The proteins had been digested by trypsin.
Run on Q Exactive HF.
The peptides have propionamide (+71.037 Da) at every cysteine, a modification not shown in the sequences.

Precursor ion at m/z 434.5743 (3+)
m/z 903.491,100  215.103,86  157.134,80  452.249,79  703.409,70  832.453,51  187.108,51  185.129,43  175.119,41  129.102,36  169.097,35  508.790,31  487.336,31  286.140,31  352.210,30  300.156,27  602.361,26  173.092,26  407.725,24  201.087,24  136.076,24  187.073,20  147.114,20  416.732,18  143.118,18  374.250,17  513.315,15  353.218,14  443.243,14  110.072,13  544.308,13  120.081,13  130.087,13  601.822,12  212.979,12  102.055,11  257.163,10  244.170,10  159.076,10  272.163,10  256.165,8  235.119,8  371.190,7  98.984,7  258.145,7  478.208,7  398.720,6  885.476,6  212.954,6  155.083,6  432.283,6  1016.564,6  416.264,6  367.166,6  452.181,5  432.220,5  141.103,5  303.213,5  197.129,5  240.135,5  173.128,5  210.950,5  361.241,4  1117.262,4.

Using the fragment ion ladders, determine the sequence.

From precursor m/z 434.5743 and charge 3+, the neutral mass comes to 1300.701 Da.

We read the y series from the C-terminus, starting from water plus a proton (19.018):
y1 175.119: +156.101 = R
y2 303.213: +128.094 = K
y3 374.250: +71.037 = A
y4 487.336: +113.086 = L/I
y5 602.361: +115.025 = D
y6 703.409: +101.048 = T
y7 832.453: +129.044 = E
y8 903.491: +71.038 = A
y9 1016.564: +113.073 = L/I
The gap from the last y ion to the whole peptide (MH+) is 285.14, which corresponds to a gap, perhaps E + R, or V + W

The b series goes from the N-terminus, and its starting value is a proton (1.007):
b2 215.103: +214.096 = a gap, perhaps D + V
b3 286.140: +71.037 = A

Together the steps give [gap 214.096]ALAETDLAKR, with each open stretch written as its mass. I and L are not distinguished.

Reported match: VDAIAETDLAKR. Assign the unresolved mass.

214.096 Da is VD, whose residues add up to 214.095.
The whole peptide comes to 1300.699 Da, against 1300.701 measured.

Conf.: confident
What each peak is: 102.055 [immonium E], 157.134 [internal AI-CO], 159.076 [internal DA-CO], 173.092 [internal AE-CO], 175.119 [y1+], 185.129 [internal AI], 187.073 [internal DA], 187.108 [a2+], 201.087 [internal AE], 215.103 [b2+], 244.170 [y4++], 256.165 [internal AIA], 258.145 [a3+], 286.140 [b3+], 300.156 [internal DAI], 303.213 [y2+], 352.210 [y6++], 371.190 [internal DAIA], 374.250 [y3+], 407.725 [y7-H2O++], 416.732 [y7++], 443.243 [y8-H2O++], 452.249 [y8++], 487.336 [y4+], 508.790 [y9++], 544.308 [y10++], 601.822 [y11++], 602.361 [y5+], 703.409 [y6+], 832.453 [y7+], 885.476 [y8-H2O+], 903.491 [y8+], 1016.564 [y9+]